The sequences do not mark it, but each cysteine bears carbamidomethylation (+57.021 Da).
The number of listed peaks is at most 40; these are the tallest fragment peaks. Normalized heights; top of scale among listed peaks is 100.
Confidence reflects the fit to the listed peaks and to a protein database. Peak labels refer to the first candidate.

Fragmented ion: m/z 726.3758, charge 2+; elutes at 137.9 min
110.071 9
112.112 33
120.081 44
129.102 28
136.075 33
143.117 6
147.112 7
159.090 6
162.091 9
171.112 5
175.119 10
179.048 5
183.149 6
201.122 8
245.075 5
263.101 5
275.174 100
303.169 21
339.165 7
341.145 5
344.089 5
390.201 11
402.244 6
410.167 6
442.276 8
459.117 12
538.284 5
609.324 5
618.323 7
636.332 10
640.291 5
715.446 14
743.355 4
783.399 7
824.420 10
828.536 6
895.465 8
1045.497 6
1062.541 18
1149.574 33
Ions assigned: 147.112 = y1 +K, 538.284 = y4 +DLY, 609.324 = y5 +A, 1062.541 = y9, 1149.574 = y10 +S, 303.169 = b2 +(+26)-YI, 390.201 = b3 +S, 129.102 = y1-H2O, 162.091 = a1, 275.174 = a2, 201.122 = internal IS, 341.145 = internal PDQ, 640.291 = internal PDQLAD, 136.075 = imm Y
Possible identities:
- (+26)-YISPDQLADLYK: 35%

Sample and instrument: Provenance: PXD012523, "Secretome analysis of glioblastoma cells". Organism of origin: Homo sapiens. Sample conditions: strain: LN308 glioblastoma cell line; material: conditioned medium (secretome); medium: serum-free DMEM; extract: ethanol-precipitated proteins, tryptic digest. Protease: trypsin. Acquired on Q Exactive with HCD.